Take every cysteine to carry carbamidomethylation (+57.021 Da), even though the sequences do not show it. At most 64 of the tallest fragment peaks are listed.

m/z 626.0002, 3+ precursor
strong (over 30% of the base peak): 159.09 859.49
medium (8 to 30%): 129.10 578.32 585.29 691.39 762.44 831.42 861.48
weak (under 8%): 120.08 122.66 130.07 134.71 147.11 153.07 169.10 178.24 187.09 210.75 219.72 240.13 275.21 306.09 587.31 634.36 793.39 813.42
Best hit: EKTDLPFWPALTSDKK
ID confidence: 0.99
Mods: none
Chemical formula: C87H134N20O26
Monoisotopic mass: 1874.9778 Da
Mass error: +0.5 ppm
Share of listed intensity explained: 85%
Bond coverage: 8 of 15
Protein match: Uncharacterized protein CG16817-like (LOC113492686, A0A7E5VCR1)
Protein's organism: Trichoplusia ni
Precursor neutral mass: 1874.979 Da
Residues whose order the peaks leave open: E1-L5, P6-F7, T12-D14
Peaks accounted for:
- immonium F, 120.08
- y1-H2O, 129.10
- y1, 147.11
- immonium W, 159.09
- internal-PA, 169.10
- b2-H2O, 240.13
- y2, 275.21
- y5, 578.32
- internal-PALTSD, 585.29
- b5, 587.31
- y6, 691.39
- y7, 762.44
- b7-H2O, 813.42
- b7, 831.42
- y8, 859.49

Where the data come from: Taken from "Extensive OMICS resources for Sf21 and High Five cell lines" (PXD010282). The study covers Spodoptera frugiperda and Trichoplusia ni. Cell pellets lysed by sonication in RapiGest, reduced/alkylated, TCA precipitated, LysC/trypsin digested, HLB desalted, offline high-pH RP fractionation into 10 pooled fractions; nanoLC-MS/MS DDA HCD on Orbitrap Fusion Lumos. Protease used: trypsin. Charge deconvolution was applied to those fragments whose charge was readable.